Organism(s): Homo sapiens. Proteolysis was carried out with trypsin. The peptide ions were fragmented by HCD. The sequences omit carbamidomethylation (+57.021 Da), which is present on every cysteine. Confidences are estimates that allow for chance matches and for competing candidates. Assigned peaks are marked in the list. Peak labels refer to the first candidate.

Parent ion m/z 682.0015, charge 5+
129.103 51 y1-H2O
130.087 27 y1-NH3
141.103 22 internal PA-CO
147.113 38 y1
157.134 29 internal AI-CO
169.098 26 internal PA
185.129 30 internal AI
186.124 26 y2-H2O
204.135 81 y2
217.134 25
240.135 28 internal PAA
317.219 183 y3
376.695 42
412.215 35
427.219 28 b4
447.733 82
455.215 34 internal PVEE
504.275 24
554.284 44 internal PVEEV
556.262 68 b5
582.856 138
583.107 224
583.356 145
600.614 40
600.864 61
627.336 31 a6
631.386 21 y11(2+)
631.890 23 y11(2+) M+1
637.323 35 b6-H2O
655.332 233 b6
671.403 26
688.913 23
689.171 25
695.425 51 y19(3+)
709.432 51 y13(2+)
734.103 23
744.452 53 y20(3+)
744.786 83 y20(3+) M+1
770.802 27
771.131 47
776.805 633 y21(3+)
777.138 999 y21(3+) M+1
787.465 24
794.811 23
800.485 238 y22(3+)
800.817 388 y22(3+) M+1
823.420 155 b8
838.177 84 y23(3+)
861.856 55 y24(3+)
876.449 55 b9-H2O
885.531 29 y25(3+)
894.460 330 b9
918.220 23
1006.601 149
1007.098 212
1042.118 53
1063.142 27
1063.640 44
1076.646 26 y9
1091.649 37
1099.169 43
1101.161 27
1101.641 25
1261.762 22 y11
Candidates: {"TPVEEVPAAIAPFQGRVLIGVGKLLRVYDLGK": 0.98}
Theoretical neutral mass: 3404.9548 Da | Precursor error: +4.8 ppm | Intensity explained: 72% | Backbone bonds with an ion: 16 of 31 | Protein match: Splicing factor 3B subunit 3 (SF3B3, Q15393) | Location: 943-974 | Taxon: Homo sapiens | Observed mass: 3404.971 Da